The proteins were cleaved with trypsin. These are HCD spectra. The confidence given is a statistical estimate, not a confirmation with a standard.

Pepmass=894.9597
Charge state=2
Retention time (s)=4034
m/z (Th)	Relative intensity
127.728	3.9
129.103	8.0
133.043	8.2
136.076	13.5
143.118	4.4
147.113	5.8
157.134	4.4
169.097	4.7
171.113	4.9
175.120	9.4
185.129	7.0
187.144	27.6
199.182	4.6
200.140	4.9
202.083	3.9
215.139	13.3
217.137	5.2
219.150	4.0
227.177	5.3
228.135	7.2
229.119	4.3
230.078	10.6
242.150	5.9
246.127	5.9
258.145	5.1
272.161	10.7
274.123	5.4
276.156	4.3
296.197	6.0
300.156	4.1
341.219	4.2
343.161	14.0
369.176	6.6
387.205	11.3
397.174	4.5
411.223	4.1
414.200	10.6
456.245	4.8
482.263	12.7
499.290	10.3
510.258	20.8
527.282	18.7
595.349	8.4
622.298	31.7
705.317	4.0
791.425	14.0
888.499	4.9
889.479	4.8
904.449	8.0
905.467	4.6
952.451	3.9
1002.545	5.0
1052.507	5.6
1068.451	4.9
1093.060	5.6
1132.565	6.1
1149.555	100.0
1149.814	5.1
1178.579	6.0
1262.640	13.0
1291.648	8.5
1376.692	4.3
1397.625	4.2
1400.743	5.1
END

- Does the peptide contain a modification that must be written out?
  No reportable modification.

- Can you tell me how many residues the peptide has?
  A total of 16 residues.

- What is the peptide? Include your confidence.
  #1 ALDNLLPTTIDGFNER (secure, 99%)

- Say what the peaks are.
  157.134 = a2+, 175.120 = y1+, 185.129 = b2+, 187.144 = int. TI-CO, 199.182 = int. LL-CO, 200.140 = int. NL-CO, 202.083 = int. DN-CO, 215.139 = int. TI, 227.177 = int. LL, 228.135 = int. NL, 229.119 = int. LD, 230.078 = int. DN, 272.161 = a3+, 300.156 = b3+, 341.219 = int. NLL, 343.161 = int. LDN, 397.174 = b4-NH3+, 414.200 = b4+, 456.245 = int. LDNL, 499.290 = a5+, 510.258 = b5-NH3+, 527.282 = b5+, 622.298 = y5+, 1052.507 = y9+, 1149.555 = y10+, 1262.640 = y11+